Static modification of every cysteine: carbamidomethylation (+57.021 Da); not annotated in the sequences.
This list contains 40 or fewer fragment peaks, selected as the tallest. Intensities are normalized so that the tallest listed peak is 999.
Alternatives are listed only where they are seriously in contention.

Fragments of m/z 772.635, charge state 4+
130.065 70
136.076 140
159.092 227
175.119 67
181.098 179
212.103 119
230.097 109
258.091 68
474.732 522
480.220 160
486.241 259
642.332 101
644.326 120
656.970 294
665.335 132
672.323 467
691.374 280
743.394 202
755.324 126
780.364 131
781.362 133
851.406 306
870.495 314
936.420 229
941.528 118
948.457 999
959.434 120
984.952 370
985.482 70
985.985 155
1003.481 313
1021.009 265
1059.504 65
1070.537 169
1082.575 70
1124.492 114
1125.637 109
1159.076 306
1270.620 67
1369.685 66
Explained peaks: 175.119 is y1 +R, 691.374 is y6, 851.406 is y7 +C, 948.457 is y8 +P, 474.732 is y8++, 1003.481 is y18++, 1159.076 is y21++ +PTL, 486.241 is b4, 672.323 is b5 +W, 1082.575 is b9, 985.482 is b17++, 1021.009 is b18++ +A, 1070.537 is b19++ +V, 665.335 is y12-NH3++, 644.326 is a5, 212.103 is int. PN, 230.097 is int. PC-CO, 258.091 is int. PC, 159.092 is immonium W, 985.985 is b17++ isotope
Suggested sequence: RNSQWVPTLPNSSHHLDAVPCSTTINR
Est. probability: 0.90
Molecular formula: C131H207N43O42S
Matched intensity: 62%
Bond coverage: 10 of 26
Neutral mass: 3086.511 Da
Order not fixed by the main ion series: R1-Q4, P7-L9, P10-D17, S22-N26

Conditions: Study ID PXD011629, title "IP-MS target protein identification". Recorded for this sample: material: SDS-PAGE gel band of immunoprecipitate; treatment: immunoprecipitation with monoclonal antibody; extract: antibody pull-down, in-gel digest. Protease: trypsin. These are HCD spectra.